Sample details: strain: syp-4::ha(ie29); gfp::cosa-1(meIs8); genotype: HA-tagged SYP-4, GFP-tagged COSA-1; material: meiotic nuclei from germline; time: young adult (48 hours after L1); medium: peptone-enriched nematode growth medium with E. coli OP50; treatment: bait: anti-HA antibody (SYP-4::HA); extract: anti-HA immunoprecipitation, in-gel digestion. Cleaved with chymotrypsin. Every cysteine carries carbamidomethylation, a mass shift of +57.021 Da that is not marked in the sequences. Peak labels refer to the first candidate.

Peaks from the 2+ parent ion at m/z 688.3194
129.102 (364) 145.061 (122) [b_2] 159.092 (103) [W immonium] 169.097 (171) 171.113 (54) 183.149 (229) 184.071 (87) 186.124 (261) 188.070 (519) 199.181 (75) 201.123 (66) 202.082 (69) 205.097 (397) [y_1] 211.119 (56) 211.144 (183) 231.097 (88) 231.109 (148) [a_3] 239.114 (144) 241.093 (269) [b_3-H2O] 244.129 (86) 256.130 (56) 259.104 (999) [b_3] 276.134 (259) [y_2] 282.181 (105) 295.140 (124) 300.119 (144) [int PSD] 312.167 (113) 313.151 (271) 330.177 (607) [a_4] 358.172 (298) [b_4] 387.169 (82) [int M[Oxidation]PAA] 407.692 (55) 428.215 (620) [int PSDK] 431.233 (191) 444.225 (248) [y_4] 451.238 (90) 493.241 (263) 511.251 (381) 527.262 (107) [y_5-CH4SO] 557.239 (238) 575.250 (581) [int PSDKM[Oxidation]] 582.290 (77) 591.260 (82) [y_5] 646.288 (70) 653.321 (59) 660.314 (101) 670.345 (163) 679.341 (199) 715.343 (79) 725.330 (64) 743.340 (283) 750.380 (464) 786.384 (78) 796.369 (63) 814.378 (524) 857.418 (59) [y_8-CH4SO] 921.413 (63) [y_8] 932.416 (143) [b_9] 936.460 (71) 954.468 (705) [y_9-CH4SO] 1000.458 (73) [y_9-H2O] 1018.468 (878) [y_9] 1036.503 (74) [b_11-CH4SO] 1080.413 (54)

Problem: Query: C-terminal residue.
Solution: W = tryptophan.

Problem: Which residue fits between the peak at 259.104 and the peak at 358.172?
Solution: Difference 99.068, in line with valine (V) (residue mass 99.068).

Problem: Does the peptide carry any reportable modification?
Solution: Yes, modified as follows: oxidation on M9.

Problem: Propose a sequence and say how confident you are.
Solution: GSNVPSDKM[Oxidation]PAAW
Match confidence: confident
Next best: none

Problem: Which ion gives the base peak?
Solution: m/z 259.104 represents b_3, namely the first 3 residues (GSN), charge 1+.

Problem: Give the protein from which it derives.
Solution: UDP-glucuronosyltransferase (ugt-26, H2KYQ0), residues 309 to 321.

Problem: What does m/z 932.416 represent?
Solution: The peak at m/z 932.416 is assigned to b_9, which represents the first 9 residues (GSNVPSDKM), charge 1+.